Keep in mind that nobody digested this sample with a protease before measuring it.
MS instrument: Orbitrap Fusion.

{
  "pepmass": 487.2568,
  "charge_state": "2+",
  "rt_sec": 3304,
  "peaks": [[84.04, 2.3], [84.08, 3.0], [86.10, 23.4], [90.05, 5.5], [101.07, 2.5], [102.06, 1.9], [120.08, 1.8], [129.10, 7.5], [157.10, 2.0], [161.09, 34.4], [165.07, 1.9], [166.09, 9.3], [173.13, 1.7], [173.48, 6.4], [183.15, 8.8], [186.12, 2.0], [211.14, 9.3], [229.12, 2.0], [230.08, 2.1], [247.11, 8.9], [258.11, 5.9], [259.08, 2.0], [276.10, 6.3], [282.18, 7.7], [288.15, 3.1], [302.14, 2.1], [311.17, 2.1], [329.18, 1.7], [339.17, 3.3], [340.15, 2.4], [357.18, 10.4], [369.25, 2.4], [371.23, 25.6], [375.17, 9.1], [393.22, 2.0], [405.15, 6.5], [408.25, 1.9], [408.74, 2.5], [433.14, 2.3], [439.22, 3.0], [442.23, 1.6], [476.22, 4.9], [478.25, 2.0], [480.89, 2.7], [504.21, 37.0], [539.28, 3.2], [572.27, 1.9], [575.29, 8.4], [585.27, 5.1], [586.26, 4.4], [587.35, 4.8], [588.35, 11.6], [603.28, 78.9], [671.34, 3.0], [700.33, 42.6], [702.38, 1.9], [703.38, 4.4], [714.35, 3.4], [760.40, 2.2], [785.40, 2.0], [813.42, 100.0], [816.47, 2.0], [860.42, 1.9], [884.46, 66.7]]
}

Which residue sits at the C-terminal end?
A, alanine.

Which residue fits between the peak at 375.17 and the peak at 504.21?
Taking the difference yields 129.04, in agreement with glutamate (E), residue mass 129.04.

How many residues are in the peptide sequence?
A total of 9 residues.

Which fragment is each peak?
84.04 (imm(E-H2O)), 86.10 (imm(L/I)), 90.05 (y1), 101.07 (imm(Q)), 102.06 (imm(E)), 161.09 (y2), 183.15 (int PL-CO), 211.14 (int PL), 229.12 (int EV), 247.11 (b2), 258.11 (int QE), 276.10 (int M[Oxidation]Q), 282.18 (int PLA), 311.17 (b3-CH4SO), 339.17 (int QEV-H2O), 357.18 (int QEV), 371.23 (y4), 375.17 (b3), 405.15 (int M[Oxidation]QE), 476.22 (a4), 478.25 (p-H2O 2+), 504.21 (b4), 539.28 (b5-CH4SO), 575.29 (a5), 585.27 (b5-H2O), 586.26 (b5-NH3), 603.28 (b5), 700.33 (b6), 813.42 (b7), 884.46 (b8)

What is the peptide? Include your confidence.
VM[Oxidation]QEVPLAA [secure]

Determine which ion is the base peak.
You are looking at b7 at m/z 813.42, which corresponds to the first 7 residues (VMQEVPL), charge 1+.

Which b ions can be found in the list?
b2, b3, b4, b5, b6, b7 and b8.